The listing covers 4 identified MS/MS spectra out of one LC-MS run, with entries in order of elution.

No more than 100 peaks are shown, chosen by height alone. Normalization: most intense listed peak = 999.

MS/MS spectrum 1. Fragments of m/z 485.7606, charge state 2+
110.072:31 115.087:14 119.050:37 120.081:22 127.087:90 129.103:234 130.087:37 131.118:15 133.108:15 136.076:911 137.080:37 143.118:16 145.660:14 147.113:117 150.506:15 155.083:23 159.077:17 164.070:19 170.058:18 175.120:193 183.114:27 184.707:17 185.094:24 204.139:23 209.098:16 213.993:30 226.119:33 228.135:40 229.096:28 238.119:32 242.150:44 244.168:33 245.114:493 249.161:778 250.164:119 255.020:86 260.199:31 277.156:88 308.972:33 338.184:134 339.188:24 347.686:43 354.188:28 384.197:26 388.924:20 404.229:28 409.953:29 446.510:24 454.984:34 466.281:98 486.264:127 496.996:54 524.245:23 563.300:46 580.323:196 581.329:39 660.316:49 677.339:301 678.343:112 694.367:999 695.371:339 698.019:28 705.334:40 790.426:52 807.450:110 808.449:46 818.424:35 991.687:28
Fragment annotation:
136.076 → immonium Y
137.080 → immonium Y 13C
175.120 → y1
228.135 → LN internal
229.096 → NN internal
249.161 → a2
250.164 → a2 13C
277.156 → b2
338.184 → y2
339.188 → y2 13C
347.686 → y5++
404.229 → y6++
466.281 → y3
563.300 → y4-NH3
580.323 → y4
581.329 → y4 13C
677.339 → y5-NH3
678.343 → y5-NH3 13C
694.367 → y5
695.371 → y5 13C
790.426 → y6-NH3
807.450 → y6
808.449 → y6 13C
Leading candidate: YLNNKYR
Confidence in the match: 0.99
Residues the ladder does not order: none

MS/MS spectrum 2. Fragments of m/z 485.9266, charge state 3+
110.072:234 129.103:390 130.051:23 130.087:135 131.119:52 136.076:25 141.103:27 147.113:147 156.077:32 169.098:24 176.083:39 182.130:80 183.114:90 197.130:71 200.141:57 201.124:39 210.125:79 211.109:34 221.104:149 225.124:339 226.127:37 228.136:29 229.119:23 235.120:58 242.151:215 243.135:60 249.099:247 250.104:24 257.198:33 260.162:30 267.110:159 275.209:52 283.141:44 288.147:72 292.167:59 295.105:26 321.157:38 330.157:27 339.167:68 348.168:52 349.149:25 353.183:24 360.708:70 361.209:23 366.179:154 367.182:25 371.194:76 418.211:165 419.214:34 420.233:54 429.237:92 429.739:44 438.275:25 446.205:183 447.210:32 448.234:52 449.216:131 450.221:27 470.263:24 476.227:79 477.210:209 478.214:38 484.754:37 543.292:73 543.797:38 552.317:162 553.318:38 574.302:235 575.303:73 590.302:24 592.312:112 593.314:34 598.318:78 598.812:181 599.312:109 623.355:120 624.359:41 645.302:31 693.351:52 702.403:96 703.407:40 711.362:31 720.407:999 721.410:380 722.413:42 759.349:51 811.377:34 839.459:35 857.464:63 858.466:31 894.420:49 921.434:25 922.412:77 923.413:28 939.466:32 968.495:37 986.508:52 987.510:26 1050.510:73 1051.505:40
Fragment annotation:
110.072 → immonium H
129.103 → y1-H2O
130.051 → b1
130.087 → y1-NH3
136.076 → immonium Y
147.113 → y1
225.124 → b2-H2O
226.127 → b2-H2O 13C
243.135 → b2
257.198 → y2-H2O
275.209 → y2
283.141 → PAGG internal
348.168 → VEH-H2O internal
353.183 → b3-H2O
360.708 → y7++
361.209 → y7++ 13C
366.179 → VEH internal
367.182 → VEH internal 13C
371.194 → b3
429.237 → y8++
429.739 → y8++ 13C
438.275 → y3
446.205 → PAGGY internal
447.210 → PAGGY internal 13C
470.263 → b4
543.292 → y10++
543.797 → y10++ 13C
552.317 → y5
553.318 → y5 13C
574.302 → PAGGYK internal
575.303 → PAGGYK internal 13C
598.318 → y11-H2O++
598.812 → y11-NH3++
599.312 → y11-NH3++ 13C
623.355 → y6
624.359 → y6 13C
720.407 → y7
721.410 → y7 13C
722.413 → y7 13C2
857.464 → y8
858.466 → y8 13C
968.495 → y9-H2O
986.508 → y9
987.510 → y9 13C
Leading candidate: [+42.0106]-SIQVEHPAGGYKK
Confidence in the match: 0.99
Residues the ladder does not order: none

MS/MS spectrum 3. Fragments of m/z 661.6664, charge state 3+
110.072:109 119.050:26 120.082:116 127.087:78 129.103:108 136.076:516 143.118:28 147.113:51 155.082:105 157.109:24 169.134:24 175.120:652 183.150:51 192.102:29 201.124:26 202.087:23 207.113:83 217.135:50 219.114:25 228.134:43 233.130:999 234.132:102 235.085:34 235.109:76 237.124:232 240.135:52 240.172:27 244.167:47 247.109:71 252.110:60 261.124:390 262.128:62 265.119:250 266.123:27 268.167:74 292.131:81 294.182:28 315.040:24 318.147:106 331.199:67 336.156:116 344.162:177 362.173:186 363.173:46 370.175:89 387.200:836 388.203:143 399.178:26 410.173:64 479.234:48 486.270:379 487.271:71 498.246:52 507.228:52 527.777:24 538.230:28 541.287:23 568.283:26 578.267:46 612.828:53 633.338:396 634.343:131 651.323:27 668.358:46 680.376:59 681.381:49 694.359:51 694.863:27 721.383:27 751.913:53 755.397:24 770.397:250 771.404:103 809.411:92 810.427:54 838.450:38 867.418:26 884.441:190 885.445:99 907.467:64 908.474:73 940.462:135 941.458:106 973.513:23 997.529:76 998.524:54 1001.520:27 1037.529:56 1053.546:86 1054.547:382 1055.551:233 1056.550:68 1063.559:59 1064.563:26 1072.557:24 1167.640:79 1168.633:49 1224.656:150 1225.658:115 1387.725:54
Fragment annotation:
110.072 → immonium H
120.082 → immonium F
136.076 → immonium Y
157.109 → y1-H2O
175.120 → y1
207.113 → YA-CO internal
228.134 → LN internal
233.130 → a2
234.132 → a2 13C
235.109 → YA internal
237.124 → YT-CO internal
247.109 → YT-H2O internal
252.110 → NH internal
261.124 → b2
262.128 → b2 13C
265.119 → YT internal
266.123 → YT internal 13C
292.131 → AYG internal
318.147 → TYA-H2O internal
336.156 → TYA internal
344.162 → b3-H2O
362.173 → b3
363.173 → b3 13C
370.175 → y3-NH3
387.200 → y3
388.203 → y3 13C
399.178 → NHF internal
486.270 → y4
487.271 → y4 13C
498.246 → NHFV internal
507.228 → b4-H2O
527.777 → y9++
578.267 → b5-H2O
612.828 → y11++
633.338 → y5
634.343 → y5 13C
694.359 → y12++
694.863 → y12++ 13C
770.397 → y6
771.404 → y6 13C
867.418 → y7-NH3
884.441 → y7
885.445 → y7 13C
997.529 → y8
1037.529 → y9-NH3
1054.547 → y9
1055.551 → y9 13C
1056.550 → y9 13C2
1167.640 → y10
1224.656 → y11
1225.658 → y11 13C
1387.725 → y12
Leading candidate: PYTYAYGLGLNHFVPDR
Confidence in the match: 0.99
Residues the ladder does not order: P1-Y2, Y4-A5, P15-D16

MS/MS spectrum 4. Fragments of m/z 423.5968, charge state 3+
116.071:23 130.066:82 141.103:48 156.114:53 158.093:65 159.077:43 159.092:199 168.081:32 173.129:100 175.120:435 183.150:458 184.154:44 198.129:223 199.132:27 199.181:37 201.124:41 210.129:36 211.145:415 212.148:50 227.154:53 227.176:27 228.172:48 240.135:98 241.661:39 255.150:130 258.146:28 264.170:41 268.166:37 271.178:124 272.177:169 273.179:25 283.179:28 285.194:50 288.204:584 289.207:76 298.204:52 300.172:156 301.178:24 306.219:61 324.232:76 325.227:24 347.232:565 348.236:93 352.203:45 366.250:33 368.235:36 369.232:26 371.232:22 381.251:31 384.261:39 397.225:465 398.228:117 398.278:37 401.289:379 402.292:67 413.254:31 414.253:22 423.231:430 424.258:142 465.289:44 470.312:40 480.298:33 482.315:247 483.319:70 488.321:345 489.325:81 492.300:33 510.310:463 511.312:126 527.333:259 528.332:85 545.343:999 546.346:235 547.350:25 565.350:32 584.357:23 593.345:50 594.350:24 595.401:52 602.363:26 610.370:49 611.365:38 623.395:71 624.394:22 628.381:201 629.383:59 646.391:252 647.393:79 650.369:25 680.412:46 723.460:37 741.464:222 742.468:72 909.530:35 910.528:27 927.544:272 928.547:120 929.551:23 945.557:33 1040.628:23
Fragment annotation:
158.093 → y1-NH3
159.077 → TG internal
159.092 → immonium W
173.129 → SL-CO internal
175.120 → y1
183.150 → a2
184.154 → a2 13C
199.181 → LL-CO internal
201.124 → SL internal
211.145 → b2
212.148 → b2 13C
227.176 → LL internal
240.135 → GSL-H2O internal
258.146 → GSL internal
264.170 → y5-H2O++
271.178 → y2-NH3
272.177 → LW-CO internal
273.179 → LW-CO internal 13C
288.204 → y2
289.207 → y2 13C
300.172 → LW internal
301.178 → LW internal 13C
306.219 → b3-H2O
324.232 → b3
371.232 → y7-H2O++
384.261 → y3-NH3
397.225 → PLW internal
398.228 → PLW internal 13C
401.289 → y3
402.292 → y3 13C
413.254 → LWL internal
470.312 → y4-H2O
482.315 → a4
483.319 → a4 13C
488.321 → y4
489.325 → y4 13C
492.300 → b4-H2O
510.310 → b4
511.312 → b4 13C
527.333 → y5-H2O
528.332 → y5-H2O 13C
545.343 → y5
546.346 → y5 13C
547.350 → y5 13C2
595.401 → a5
623.395 → b5
624.394 → b5 13C
628.381 → y6-H2O
629.383 → y6-H2O 13C
646.391 → y6
647.393 → y6 13C
741.464 → y7-H2O
742.468 → y7-H2O 13C
927.544 → y8-H2O
928.547 → y8-H2O 13C
929.551 → y8-H2O 13C2
945.557 → y8
1040.628 → y9-H2O
Leading candidate: IPLWLTGSLLR
Confidence in the match: 0.99
Residues the ladder does not order: I1-P2

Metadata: Organism of origin: Homo sapiens. For digestion, trypsin was used. Fragmentation was carried out by HCD.